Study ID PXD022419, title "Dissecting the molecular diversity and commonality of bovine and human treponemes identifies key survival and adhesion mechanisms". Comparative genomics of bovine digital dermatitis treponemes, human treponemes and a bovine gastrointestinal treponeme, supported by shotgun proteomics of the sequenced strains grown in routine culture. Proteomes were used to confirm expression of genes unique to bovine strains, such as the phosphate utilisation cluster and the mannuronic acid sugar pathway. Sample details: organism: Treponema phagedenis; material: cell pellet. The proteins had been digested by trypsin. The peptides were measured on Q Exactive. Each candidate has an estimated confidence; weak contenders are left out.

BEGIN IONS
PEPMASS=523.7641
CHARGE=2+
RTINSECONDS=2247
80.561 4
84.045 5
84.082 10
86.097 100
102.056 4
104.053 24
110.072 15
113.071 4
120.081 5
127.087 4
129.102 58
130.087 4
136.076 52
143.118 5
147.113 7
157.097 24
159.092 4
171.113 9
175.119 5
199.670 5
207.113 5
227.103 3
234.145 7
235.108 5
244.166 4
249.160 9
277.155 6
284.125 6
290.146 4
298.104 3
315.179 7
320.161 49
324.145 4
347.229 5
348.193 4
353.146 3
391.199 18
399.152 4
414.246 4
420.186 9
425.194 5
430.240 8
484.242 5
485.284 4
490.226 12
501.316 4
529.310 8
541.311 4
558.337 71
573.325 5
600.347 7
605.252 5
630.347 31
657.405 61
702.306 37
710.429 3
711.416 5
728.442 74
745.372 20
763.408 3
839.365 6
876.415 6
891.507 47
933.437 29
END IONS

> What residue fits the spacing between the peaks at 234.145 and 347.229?
The spacing of 113.084 matches leucine or isoleucine (L/I), whose residue mass is 113.084.

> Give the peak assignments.
- Imm-E-18, 84.05
- Imm-K-17, 84.08
- Imm-L/I, 86.10
- Imm-E, 102.06
- Imm-M, 104.05
- y1-18, 129.10
- y1-17, 130.09
- a2, 143.12
- y1, 147.11
- b2, 171.11
- y2, 234.15
- internal GPE, 284.13
- y3, 347.23
- internal N[Deamidated]GPE, 399.15
- y5, 573.33
- y6, 630.35
- y7, 745.37
- y8, 876.42
- y9, 933.44

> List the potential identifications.
IGMN[Deamidated]GPELSK [99%]

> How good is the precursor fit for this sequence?
Taking 523.7630 as the calculated m/z, the error equals +2.1 ppm.